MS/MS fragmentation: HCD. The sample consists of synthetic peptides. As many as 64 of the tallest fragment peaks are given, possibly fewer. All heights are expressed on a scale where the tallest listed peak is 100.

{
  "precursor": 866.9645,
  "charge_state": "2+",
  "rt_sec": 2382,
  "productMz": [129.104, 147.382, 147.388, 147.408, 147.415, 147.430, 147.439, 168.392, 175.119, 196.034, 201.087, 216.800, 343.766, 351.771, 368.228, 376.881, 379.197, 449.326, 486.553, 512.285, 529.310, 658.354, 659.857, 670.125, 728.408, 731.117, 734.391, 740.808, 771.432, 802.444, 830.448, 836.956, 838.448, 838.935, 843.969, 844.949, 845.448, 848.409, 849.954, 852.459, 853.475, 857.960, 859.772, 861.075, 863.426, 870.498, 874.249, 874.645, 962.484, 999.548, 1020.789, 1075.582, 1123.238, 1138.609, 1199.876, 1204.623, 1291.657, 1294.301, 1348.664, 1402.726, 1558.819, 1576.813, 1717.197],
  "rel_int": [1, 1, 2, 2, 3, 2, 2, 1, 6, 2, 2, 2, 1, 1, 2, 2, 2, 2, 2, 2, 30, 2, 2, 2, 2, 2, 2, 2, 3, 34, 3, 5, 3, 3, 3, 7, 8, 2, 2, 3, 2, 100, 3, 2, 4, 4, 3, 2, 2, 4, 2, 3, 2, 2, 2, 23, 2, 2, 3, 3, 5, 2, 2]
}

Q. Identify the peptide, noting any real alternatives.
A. EAITYREVLESGPLR (99%)

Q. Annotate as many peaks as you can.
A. {"y1 +R": 175.119, "y5": 529.310, "y6 +E": 658.354, "y7 +L": 771.432, "y8 +V": 870.498, "y9 +E": 999.548, "y11 2+ +YR": 659.857, "y14 2+ +AIT": 802.444, "b2 +EA": 201.087, "b6": 734.391, "b7 +E": 863.426, "b8 +V": 962.484, "b9 +L": 1075.582, "b10 +E": 1204.623, "b11 +S": 1291.657, "b12 +G": 1348.664, "b14 +PL": 1558.819, "y3-NH3": 368.228, "y5-NH3": 512.285, "y8-NH3": 853.475, "y10-NH3": 1138.609, "y12-NH3": 1402.726, "precursor-H2O 2+": 857.960}

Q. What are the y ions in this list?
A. y1, y5, y6, y7, y8, y9, y11 and y14.